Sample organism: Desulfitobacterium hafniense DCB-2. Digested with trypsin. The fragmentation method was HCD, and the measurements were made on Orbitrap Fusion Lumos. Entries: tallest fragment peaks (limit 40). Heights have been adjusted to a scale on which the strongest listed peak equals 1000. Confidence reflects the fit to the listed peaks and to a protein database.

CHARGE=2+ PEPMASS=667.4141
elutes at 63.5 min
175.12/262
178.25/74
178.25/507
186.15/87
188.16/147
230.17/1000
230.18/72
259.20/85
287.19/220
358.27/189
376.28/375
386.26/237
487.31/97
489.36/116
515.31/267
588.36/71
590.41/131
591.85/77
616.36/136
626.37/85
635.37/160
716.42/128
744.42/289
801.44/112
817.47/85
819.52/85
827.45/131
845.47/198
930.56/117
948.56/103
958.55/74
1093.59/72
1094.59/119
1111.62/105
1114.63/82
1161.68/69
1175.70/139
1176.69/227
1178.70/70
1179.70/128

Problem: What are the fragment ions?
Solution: 376.28 y1 +K[+229.1629], 489.36 y2 +I, 590.41 y3 +T, 819.52 y5 +TQ, 948.56 y6 +E, 287.19 b1 +[+229.1629]-G, 386.26 b2 +V, 515.31 b3 +E, 616.36 b4 +T, 744.42 b5 +Q, 845.47 b6 +T, 958.55 b7 +I, 930.56 y6-H2O, 827.45 b6-H2O, 259.20 a1, 358.27 a2, 487.31 a3, 588.36 a4, 716.42 a5, 817.47 a6, 230.17 tag ion

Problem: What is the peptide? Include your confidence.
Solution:
#1 [+229.1629]-GVETQTIK[+229.1629] - 99%

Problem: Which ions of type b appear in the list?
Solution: b1, b2, b3, b4, b5, b6 and b7.